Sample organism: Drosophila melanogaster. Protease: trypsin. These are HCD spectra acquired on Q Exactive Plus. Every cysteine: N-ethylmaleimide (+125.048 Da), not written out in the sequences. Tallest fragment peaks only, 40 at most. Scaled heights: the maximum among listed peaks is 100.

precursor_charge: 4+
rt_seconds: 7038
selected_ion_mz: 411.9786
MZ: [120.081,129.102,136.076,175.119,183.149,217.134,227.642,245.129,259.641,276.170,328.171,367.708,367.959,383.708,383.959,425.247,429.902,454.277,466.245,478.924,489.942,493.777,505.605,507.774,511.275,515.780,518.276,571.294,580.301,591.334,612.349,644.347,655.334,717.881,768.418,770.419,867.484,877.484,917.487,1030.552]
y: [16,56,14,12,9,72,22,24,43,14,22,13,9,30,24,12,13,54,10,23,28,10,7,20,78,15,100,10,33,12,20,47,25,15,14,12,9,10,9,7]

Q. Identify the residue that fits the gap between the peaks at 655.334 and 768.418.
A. The gap is 113.084, which matches leucine or isoleucine (L/I), residue mass 113.084.

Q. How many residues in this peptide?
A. It has 13 residues.

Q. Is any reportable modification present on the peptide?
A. Yes. Reportable: oxidation on M11.

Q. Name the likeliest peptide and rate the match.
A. LPFKEVYLHPM[+15.9949]VR
Probability: 0.99

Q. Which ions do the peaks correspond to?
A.
| m/z | ion |
|---|---|
| 120.081 | Imm-F |
| 136.076 | Imm-Y |
| 175.119 | y1 |
| 183.149 | a2 |
| 217.134 | internal PF-CO |
| 227.642 | y4-CH4SO²⁺ |
| 245.129 | internal PF |
| 259.641 | y4²⁺ |
| 276.170 | internal FK |
| 328.171 | y5²⁺ |
| 383.708 | y12⁴⁺ |
| 383.959 | y12⁴⁺ M+1 |
| 429.902 | y10³⁺ |
| 454.277 | y4-CH4SO |
| 466.245 | y7²⁺ |
| 478.924 | y11³⁺ |
| 511.275 | y12³⁺ |
| 515.780 | y8²⁺ |
| 518.276 | y4 |
| 571.294 | y9-H2O²⁺ |
| 580.301 | y9²⁺ |
| 591.334 | y5-CH4SO |
| 612.349 | y10-CH4SO²⁺ |
| 644.347 | y10²⁺ |
| 655.334 | y5 |
| 717.881 | y11²⁺ |
| 768.418 | y6 |
| 867.484 | y7-CH4SO |
| 877.484 | b7 |
| 1030.552 | y8 |